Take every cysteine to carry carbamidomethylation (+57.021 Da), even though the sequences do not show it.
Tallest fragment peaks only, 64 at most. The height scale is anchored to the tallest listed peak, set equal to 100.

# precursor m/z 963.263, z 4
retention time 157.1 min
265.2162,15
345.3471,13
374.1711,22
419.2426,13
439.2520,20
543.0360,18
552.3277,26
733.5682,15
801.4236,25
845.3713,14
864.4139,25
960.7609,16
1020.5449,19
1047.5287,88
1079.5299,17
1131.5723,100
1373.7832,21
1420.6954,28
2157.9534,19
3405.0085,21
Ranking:
* FGIRDDMVLPFEPVPVLEIPGIGNLPAVTVCDELK, probability 60%
Peak assignments: 374.1711: internal-PFE, 439.2520: internal-PVLE, 864.4139: y7, 1047.5287: b9, 1131.5723: y10, 1420.6954: b12

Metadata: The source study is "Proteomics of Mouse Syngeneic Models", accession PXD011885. Species of origin: Mus musculus. Digestion was done with trypsin. Fragmentation: HCD; instrument: Q Exactive.